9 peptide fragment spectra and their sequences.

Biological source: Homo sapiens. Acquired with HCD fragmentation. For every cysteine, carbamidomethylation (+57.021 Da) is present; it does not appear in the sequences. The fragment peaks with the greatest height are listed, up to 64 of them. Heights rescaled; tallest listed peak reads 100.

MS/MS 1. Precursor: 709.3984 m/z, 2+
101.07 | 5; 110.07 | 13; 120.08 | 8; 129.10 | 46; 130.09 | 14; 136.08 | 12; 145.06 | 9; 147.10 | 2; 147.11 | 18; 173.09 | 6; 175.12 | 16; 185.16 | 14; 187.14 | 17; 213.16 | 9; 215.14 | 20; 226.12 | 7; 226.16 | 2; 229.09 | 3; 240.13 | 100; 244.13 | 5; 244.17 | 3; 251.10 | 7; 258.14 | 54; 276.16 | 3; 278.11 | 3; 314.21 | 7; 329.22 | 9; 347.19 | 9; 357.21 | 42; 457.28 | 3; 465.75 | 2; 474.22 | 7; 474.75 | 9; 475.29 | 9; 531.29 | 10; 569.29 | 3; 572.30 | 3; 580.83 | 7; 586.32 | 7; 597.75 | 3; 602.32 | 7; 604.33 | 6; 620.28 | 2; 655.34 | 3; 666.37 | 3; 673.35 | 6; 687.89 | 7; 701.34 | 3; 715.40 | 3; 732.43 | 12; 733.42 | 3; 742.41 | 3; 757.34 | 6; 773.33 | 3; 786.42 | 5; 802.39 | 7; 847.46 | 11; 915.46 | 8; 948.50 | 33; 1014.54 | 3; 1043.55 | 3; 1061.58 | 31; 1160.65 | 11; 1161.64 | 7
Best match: (carb)-TLVITDKEKAEK, very strong, 99%
Fragment assignments: y(1)-H2O+ 129.10 | y(1)-NH3+ 130.09 | b(1)+ 145.06 | y(1)+ 147.11 | int(LV-CO) 185.16 | int(IT-CO) 187.14 | int(LV) 213.16 | int(IT) 215.14 | b(2)-H2O+ 240.13 | int(DK) 244.13 | b(2)+ 258.14 | y(2)+ 276.16 | int(VIT) 314.21 | a(3)+ 329.22 | y(3)+ 347.19 | b(3)+ 357.21 | y(4)-H2O+ 457.28 | y(8)-H2O++ 465.75 | int(TDKE) 474.22 | y(8)++ 474.75 | y(9)++ 531.29 | y(10)++ 580.83 | y(5)-H2O+ 586.32 | y(5)+ 604.33 | y(6)-NH3+ 715.40 | y(6)+ 732.43 | y(7)+ 847.46 | y(8)+ 948.50 | y(9)+ 1061.58 | y(10)+ 1160.65

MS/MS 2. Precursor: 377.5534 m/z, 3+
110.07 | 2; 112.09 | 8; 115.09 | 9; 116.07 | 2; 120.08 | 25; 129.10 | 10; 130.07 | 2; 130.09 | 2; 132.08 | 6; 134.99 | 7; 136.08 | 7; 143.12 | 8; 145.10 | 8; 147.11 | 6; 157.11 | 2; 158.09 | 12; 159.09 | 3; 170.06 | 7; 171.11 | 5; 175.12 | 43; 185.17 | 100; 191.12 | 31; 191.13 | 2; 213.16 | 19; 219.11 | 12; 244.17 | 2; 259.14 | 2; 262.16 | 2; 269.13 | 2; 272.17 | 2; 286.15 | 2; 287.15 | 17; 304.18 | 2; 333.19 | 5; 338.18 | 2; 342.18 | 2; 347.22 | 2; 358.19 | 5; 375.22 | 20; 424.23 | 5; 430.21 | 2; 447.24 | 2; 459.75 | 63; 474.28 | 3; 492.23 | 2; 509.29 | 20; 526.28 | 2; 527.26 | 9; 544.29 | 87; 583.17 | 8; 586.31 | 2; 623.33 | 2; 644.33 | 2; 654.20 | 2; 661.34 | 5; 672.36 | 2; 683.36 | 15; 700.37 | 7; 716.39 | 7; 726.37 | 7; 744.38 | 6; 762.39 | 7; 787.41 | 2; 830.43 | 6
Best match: IVAFRPNGTR, very strong, 99%
Fragment assignments: imm R-NH3 112.09 | imm F 120.08 | int(VA-CO) 143.12 | y(1)-H2O+ 157.11 | y(1)-NH3+ 158.09 | int(VA) 171.11 | y(1)+ 175.12 | a(2)+ 185.17 | int(AF-CO) 191.12 | b(2)+ 213.16 | int(AF) 219.11 | y(2)-NH3+ 259.14 | int(PNG) 269.13 | int(FR) 304.18 | y(3)+ 333.19 | y(6)-NH3++ 342.18 | int(AFR) 375.22 | y(7)++ 424.23 | y(4)-NH3+ 430.21 | y(4)+ 447.24 | y(8)++ 459.75 | int(VAFR) 474.28 | y(9)++ 509.29 | y(5)-H2O+ 526.28 | y(5)-NH3+ 527.26 | y(5)+ 544.29 | y(6)-NH3+ 683.36 | y(7)-NH3+ 830.43

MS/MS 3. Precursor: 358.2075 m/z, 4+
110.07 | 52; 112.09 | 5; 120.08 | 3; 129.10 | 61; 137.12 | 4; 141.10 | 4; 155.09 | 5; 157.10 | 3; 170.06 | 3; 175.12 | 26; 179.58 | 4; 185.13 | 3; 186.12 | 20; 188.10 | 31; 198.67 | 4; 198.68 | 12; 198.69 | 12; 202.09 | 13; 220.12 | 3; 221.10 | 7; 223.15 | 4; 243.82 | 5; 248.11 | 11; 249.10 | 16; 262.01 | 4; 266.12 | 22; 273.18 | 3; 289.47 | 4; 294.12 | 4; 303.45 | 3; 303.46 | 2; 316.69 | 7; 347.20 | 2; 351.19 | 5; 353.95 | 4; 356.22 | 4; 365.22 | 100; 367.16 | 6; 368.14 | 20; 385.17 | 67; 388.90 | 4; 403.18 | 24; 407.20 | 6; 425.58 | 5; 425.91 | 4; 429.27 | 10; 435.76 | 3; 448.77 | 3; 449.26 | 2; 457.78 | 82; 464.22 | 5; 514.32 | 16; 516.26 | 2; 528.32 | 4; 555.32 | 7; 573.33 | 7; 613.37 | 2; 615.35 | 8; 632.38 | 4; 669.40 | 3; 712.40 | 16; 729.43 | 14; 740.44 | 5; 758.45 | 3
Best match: HQHIGKPSTIRR, very strong, 99%
Fragment assignments: imm H 110.07 | imm R-NH3 112.09 | y(1)+ 175.12 | int(GK) 186.12 | b(3)++ 202.09 | y(6)+++ 243.82 | b(2)-H2O+ 248.11 | b(2)-NH3+ 249.10 | b(2)+ 266.12 | y(4)++ 273.18 | y(5)++ 316.69 | b(6)++ 351.19 | p-NH3++++ 353.95 | y(6)-H2O++ 356.22 | y(6)++ 365.22 | b(3)-H2O+ 385.17 | y(10)+++ 388.90 | b(3)+ 403.18 | y(7)++ 429.27 | y(8)-H2O++ 448.77 | y(8)-NH3++ 449.26 | y(8)++ 457.78 | y(9)++ 514.32 | b(4)+ 516.26 | y(4)-NH3+ 528.32 | int(PSTIR) 555.32 | y(5)-NH3+ 615.35 | y(5)+ 632.38 | y(6)-NH3+ 712.40 | y(6)+ 729.43

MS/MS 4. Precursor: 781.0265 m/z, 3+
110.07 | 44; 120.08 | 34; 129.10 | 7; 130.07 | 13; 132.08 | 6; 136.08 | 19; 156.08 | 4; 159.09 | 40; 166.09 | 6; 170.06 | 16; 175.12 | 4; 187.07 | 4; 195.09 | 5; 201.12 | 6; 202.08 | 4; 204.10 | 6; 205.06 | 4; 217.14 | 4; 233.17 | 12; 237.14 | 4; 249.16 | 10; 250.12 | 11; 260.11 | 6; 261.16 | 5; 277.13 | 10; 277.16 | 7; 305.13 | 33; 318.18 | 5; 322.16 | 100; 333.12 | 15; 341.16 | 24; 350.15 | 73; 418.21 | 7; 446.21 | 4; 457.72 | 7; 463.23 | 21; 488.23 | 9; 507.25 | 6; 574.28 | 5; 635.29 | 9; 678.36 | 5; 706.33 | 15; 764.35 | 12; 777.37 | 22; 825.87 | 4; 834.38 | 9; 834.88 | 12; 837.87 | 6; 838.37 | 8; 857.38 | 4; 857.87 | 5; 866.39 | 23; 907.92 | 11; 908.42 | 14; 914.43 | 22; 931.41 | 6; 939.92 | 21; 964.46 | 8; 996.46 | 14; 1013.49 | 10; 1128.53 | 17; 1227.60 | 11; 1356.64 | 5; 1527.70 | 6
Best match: WYLFGM(ox)GNEVDVHAAFFHGQ, very strong, 99%
Fragment assignments: imm H 110.07 | imm F 120.08 | imm Y 136.08 | imm W 159.09 | y(2)-NH3+ 187.07 | int(HG) 195.09 | y(2)+ 204.10 | int(GM(ox)) 205.06 | int(LF-CO) 233.17 | int(VH) 237.14 | int(YL-CO) 249.16 | int(LF) 261.16 | int(YL) 277.16 | int(LFG) 318.18 | a(2)+ 322.16 | y(3)+ 341.16 | b(2)+ 350.15 | y(8)++ 457.72 | b(3)+ 463.23 | y(4)+ 488.23 | y(9)++ 507.25 | y(5)+ 635.29 | y(6)+ 706.33 | y(14)++ 764.35 | y(7)+ 777.37 | y(16)-CH4SO++ 834.38 | y(16)-CH4SO++ isotope 834.88 | y(15)++ 837.87 | y(15)++ isotope 838.37 | y(16)-H2O++ 857.38 | y(16)-NH3++ 857.87 | y(16)++ 866.39 | y(17)-CH4SO++ 907.92 | y(17)-CH4SO++ isotope 908.42 | y(8)+ 914.43 | y(17)-NH3++ 931.41 | y(17)++ 939.92 | y(18)-CH4SO++ 964.46 | y(18)++ 996.46 | y(9)+ 1013.49 | y(10)+ 1128.53 | y(11)+ 1227.60 | y(12)+ 1356.64 | y(14)+ 1527.70

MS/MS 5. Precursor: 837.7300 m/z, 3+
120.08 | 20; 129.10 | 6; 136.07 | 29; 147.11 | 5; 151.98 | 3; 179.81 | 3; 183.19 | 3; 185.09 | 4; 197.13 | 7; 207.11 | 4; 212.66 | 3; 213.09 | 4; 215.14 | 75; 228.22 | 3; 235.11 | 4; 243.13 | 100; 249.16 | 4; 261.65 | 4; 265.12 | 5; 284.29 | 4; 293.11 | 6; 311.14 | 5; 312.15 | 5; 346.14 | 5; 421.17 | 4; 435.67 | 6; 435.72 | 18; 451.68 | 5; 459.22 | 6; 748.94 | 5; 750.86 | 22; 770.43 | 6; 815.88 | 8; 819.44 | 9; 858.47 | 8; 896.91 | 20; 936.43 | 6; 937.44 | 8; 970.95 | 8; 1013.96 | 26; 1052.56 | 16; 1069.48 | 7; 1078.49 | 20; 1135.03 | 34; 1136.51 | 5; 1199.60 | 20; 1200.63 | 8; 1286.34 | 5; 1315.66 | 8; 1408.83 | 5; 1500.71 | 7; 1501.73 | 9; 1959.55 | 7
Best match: IEIESFYEGEDFSETLTRAKF, strong, 90%
Fragment assignments: imm F 120.08 | imm Y 136.07 | int(SF-CO) 207.11 | a(2)+ 215.14 | int(SF) 235.11 | b(2)+ 243.13 | int(YE-CO) 265.12 | int(YE) 293.11 | int(FY) 311.14 | y(13)++ 750.86 | y(15)++ 896.91 | y(17)++ 1013.96 | y(9)+ 1052.56 | y(18)-H2O++ 1069.48 | y(18)++ 1078.49 | y(19)++ 1135.03 | y(13)+ 1500.71

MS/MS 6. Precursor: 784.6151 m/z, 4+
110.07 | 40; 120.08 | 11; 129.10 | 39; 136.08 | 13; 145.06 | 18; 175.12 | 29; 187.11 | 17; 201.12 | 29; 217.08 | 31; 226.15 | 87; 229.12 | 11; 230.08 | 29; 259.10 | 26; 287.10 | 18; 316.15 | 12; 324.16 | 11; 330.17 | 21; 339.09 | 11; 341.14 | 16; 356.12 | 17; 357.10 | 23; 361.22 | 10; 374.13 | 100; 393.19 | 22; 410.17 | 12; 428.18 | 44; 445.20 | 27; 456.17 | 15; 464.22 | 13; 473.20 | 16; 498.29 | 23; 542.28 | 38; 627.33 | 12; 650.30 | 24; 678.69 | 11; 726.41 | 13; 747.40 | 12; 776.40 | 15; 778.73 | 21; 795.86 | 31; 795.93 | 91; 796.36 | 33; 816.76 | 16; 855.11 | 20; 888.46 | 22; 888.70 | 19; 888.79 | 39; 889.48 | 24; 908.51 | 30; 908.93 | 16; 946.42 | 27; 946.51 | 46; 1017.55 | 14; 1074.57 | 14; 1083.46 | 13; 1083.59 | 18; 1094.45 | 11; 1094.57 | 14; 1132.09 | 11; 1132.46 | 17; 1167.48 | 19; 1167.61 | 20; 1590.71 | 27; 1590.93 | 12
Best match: SGNDVTDIADDGCPKPPEIAHGYVEHSVR, strong, 90%
Fragment assignments: imm H 110.07 | imm Y 136.08 | b(2)+ 145.06 | y(1)+ 175.12 | b(3)+ 259.10 | int(GND) 287.10 | int(DVT) 316.15 | int(PPE) 324.16 | int(TDI) 330.17 | b(4)-H2O+ 356.12 | b(4)-NH3+ 357.10 | y(3)+ 361.22 | b(4)+ 374.13 | a(5)+ 445.20 | b(5)-NH3+ 456.17 | b(5)+ 473.20 | y(4)+ 498.29 | y(9)++ 542.28

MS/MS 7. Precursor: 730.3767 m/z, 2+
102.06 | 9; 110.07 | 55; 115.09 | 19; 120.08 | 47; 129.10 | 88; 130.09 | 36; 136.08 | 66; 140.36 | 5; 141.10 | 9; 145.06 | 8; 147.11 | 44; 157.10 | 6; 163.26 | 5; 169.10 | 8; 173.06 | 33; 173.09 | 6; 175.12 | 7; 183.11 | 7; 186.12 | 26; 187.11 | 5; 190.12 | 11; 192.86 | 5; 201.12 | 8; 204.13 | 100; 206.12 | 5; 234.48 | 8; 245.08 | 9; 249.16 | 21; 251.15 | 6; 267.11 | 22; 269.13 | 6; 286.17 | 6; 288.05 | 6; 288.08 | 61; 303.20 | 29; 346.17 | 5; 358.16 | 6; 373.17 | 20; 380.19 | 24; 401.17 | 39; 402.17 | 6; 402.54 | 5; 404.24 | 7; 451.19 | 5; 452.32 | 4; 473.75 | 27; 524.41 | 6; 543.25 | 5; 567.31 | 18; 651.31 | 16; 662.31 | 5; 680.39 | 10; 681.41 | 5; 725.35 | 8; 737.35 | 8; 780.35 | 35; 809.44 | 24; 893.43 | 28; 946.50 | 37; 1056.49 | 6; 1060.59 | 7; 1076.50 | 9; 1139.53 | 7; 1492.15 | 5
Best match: (carb)-EDLIHEIYTVGK, very strong, 99%
Fragment assignments: imm E 102.06 | imm H 110.07 | y(1)-H2O+ 129.10 | y(1)-NH3+ 130.09 | imm Y 136.08 | a(1)+ 145.06 | y(1)+ 147.11 | int(VG) 157.10 | b(1)+ 173.06 | int(TV-H2O) 183.11 | y(2)-H2O+ 186.12 | y(2)-NH3+ 187.11 | int(TV) 201.12 | y(2)+ 204.13 | int(IH) 251.15 | int(HE) 267.11 | y(3)-NH3+ 286.17 | b(2)+ 288.08 | y(3)+ 303.20 | a(3)+ 373.17 | int(IHE) 380.19 | b(3)+ 401.17 | y(8)++ 473.75 | int(HEIY) 543.25 | y(5)+ 567.31 | b(5)+ 651.31 | y(6)+ 680.39 | b(6)+ 780.35 | y(7)+ 809.44 | b(7)+ 893.43 | y(8)+ 946.50 | b(8)+ 1056.49 | b(9)-H2O+ 1139.53

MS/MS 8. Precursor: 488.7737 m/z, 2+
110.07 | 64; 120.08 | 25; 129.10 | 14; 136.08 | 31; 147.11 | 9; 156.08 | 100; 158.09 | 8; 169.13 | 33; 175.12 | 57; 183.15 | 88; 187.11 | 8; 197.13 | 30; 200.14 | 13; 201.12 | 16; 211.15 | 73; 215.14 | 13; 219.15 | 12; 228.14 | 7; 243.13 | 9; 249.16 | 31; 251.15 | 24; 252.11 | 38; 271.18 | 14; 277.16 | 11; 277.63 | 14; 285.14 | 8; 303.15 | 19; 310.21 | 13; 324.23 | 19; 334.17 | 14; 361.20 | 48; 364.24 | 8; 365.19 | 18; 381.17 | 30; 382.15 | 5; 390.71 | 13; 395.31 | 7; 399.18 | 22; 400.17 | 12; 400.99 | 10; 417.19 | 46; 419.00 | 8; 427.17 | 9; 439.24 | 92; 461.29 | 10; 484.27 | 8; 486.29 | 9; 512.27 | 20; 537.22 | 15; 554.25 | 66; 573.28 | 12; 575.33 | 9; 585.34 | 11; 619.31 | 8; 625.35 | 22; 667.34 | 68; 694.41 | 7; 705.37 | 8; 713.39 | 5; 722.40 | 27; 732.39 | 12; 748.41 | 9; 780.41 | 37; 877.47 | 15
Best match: VPLLHNFH, very strong, 99%
Fragment assignments: imm H 110.07 | imm F 120.08 | y(1)+ 156.08 | a(2)+ 169.13 | int(PL-CO) 183.15 | b(2)+ 197.13 | int(PL) 211.15 | int(LH) 251.15 | int(HN) 252.11 | y(4)++ 277.63 | y(2)-H2O+ 285.14 | y(2)+ 303.15 | b(3)+ 310.21 | int(PLL) 324.23 | y(5)++ 334.17 | int(LLH) 364.24 | int(LHN) 365.19 | y(6)++ 390.71 | y(3)-H2O+ 399.18 | y(3)+ 417.19 | y(7)++ 439.24 | int(PLLH) 461.29 | int(LHNF) 512.27 | y(4)-NH3+ 537.22 | y(4)+ 554.25 | int(PLLHN) 575.33 | y(5)+ 667.34 | int(PLLHNF) 722.40 | y(6)+ 780.41 | y(7)+ 877.47

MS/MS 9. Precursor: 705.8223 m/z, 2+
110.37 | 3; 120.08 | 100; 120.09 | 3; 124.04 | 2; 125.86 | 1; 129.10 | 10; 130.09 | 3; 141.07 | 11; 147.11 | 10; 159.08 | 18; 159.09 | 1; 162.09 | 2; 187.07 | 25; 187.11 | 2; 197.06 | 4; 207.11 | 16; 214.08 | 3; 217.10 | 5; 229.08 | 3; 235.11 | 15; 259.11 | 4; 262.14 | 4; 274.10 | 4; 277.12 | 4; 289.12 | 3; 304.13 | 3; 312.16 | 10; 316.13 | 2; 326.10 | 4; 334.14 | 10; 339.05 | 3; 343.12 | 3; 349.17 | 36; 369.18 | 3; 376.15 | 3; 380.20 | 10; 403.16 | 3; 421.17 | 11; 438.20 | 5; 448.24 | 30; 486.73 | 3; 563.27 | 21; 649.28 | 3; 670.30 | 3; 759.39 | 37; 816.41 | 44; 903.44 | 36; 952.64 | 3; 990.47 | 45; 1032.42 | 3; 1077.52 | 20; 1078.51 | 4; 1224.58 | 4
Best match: GEFSSSGPVN(deam)VSDK, very strong, 99%
Fragment assignments: imm F 120.08 | y(1)-H2O+ 129.10 | y(1)-NH3+ 130.09 | y(1)+ 147.11 | a(2)+ 159.08 | b(2)+ 187.07 | int(VS) 187.11 | int(FS-CO) 207.11 | int(FS-H2O) 217.10 | int(FS) 235.11 | int(EF-H2O) 259.11 | y(2)+ 262.14 | int(EF) 277.12 | int(PVN(deam)) 312.16 | b(3)-H2O+ 316.13 | b(3)+ 334.14 | y(3)+ 349.17 | int(GPVN(deam)) 369.18 | y(7)++ 380.20 | b(4)-H2O+ 403.16 | b(4)+ 421.17 | y(4)+ 448.24 | y(10)-H2O++ 486.73 | y(5)+ 563.27 | y(7)+ 759.39 | y(8)+ 816.41 | y(9)+ 903.44 | y(10)+ 990.47 | y(12)+ 1224.58